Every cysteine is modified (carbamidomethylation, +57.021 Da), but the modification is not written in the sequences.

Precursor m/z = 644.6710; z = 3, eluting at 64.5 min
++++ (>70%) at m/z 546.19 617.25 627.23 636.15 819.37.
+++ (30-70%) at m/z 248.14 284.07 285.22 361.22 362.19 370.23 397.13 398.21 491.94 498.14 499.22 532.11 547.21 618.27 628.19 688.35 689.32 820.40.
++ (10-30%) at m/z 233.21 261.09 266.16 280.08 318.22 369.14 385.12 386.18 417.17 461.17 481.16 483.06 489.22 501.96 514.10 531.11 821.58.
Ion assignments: y2 248.14 | y3 361.22 | y5 489.22 | b9(2+) 491.94 | y6 546.19 | y6 iso1 547.21 | y7 617.25 | y7 iso1 618.27 | y8 688.35 | y9 819.37 | y9 iso1 820.40
Assignment: EPVTNLINTMMAAGGALTK
ID confidence: 90%
Lower-ranked matches: none
PTMs: none | Matched intensity: 35% | Cleavages seen: 8 of 18 | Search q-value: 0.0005 | From protein: Uncharacterized protein YrhD (yrhD, O05396) | Protein's organism: Bacillus subtilis

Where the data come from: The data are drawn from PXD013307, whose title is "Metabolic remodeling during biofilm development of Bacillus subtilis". The biological material was derived from Bacillus subtilis subsp. subtilis NCIB 3610 = ATCC 6051 = DSM 10. Conditions of this sample: strain: NCIB 3610; material: pellicle biofilm cells; time: 32 h. The digest was prepared with trypsin. Fragmented by HCD. Expect fragment mass errors of up to 0.5 m/z.